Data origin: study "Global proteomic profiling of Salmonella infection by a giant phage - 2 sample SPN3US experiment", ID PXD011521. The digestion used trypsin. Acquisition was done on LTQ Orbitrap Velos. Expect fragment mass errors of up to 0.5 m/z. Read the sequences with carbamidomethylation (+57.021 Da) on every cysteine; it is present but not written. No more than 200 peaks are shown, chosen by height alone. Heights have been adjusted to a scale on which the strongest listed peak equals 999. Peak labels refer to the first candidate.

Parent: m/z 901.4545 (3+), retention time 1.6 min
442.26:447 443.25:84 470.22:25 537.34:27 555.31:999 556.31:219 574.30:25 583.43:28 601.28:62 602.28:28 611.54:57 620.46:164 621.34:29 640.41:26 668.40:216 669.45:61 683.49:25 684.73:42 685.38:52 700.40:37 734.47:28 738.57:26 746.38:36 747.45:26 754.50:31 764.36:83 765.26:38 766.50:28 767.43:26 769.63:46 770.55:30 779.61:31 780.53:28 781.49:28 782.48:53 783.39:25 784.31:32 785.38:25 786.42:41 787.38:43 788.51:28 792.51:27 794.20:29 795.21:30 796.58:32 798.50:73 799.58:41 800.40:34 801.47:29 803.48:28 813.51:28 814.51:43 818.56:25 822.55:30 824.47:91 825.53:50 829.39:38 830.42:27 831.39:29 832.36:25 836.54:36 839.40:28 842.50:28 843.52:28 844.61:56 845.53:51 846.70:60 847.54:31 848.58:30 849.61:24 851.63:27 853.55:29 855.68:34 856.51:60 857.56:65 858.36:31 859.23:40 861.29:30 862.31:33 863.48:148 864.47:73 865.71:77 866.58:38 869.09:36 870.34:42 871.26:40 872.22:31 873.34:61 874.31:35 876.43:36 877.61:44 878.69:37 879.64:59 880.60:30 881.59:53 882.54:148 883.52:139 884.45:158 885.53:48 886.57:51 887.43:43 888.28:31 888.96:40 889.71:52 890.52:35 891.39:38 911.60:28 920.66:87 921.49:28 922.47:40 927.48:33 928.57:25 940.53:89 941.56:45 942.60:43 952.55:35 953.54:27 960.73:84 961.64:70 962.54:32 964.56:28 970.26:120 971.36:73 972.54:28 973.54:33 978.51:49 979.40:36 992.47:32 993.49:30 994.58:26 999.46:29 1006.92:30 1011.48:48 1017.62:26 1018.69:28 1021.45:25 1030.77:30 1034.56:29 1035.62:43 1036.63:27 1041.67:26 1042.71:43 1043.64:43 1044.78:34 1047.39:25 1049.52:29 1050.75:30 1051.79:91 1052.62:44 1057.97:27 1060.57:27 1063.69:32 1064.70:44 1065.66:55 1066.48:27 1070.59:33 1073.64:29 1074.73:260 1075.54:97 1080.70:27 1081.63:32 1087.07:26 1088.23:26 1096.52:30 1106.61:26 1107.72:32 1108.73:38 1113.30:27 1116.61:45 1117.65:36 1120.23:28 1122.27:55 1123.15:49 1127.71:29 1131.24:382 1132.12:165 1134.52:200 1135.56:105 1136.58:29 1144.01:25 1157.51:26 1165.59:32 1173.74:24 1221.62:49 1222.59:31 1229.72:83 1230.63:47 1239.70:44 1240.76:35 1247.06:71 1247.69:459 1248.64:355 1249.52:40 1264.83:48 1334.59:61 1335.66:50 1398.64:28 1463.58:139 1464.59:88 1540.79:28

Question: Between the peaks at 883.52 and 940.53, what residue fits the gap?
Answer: That is a gap of 57.01, so it matches glycine (G) (residue mass 57.02).

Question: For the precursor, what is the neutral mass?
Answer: The neutral mass is 2701.342 Da, from (m/z − 1.00728) × 3.

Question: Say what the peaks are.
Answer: y4+ 442.26 | y5+ +I 555.31 | y6+ +I 668.40 | y7+ +N 782.48 | y8+ +T 883.52 | y9+ +G 940.53 | y12+ +PMA 1239.70 | y12++ 620.46 | y17++ 920.66 | y18++ +V 970.26 | y19++ +Y 1051.79 | b6+ 601.28 | b7+ +Y 764.36 | b8+ +V 863.48 | b9+ +E 992.47 | b12+ +DNI 1334.59 | b13+ +E 1463.58 | b20++ 1074.73 | b21++ +I 1131.24 | y21-H2O++ 1134.52 | y4+ M+1 443.25 | y5+ M+1 556.31 | b6+ M+1 602.28 | y6+ M+1 669.45 | b7+ M+1 765.26 | y7+ M+1 783.39 | b8+ M+1 864.47 | y9+ M+1 941.56 | y12+ M+1 1240.76 | b12+ M+1 1335.66 | b13+ M+1 1464.59

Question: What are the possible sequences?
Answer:
1. SEISALYVEDNIEPMAGTNIIPGLR (near certain)